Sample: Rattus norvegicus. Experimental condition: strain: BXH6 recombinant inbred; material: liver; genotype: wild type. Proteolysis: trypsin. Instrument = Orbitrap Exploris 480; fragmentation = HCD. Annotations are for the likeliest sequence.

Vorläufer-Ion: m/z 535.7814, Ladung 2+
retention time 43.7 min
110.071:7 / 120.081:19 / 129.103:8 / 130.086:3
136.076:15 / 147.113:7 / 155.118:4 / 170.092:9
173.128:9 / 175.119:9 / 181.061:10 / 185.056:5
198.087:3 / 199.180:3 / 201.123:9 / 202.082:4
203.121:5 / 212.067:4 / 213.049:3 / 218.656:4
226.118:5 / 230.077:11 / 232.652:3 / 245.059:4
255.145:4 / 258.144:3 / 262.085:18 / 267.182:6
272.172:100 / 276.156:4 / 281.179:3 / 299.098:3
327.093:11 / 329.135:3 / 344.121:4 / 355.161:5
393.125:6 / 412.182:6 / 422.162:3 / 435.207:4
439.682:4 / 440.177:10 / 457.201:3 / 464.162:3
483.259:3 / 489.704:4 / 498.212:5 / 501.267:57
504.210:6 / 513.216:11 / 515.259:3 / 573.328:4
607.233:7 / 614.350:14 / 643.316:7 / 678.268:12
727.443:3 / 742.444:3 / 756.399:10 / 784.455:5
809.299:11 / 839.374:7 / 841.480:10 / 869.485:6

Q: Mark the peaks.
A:
- 147.113: y1 +K
- 276.156: y2 +E
- 501.267: y4 +PQ
- 614.350: y5 +I
- 727.443: y6 +L
- 784.455: y7 +G
- 841.480: y8 +G
- 230.077: b2 +DN
- 344.121: b4 +GG
- 457.201: b5 +L
- 129.103: y1-18
- 130.086: y1-17
- 258.144: y2-18
- 483.259: y4-18
- 212.067: b2-18
- 213.049: b2-17
- 327.093: b4-17
- 440.177: b5-17
- 202.082: a2
- 355.161: int(PQE)

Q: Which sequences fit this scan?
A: DNGGLIPQEK
ID confidence: 99%

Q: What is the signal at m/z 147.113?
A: The m/z 147.113 peak is y1, meaning the last residue (K), charge 1+.

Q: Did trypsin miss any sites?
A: Zero missed sites.

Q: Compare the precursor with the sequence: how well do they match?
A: The error is +7.3 ppm, given a calculated m/z of 535.7775.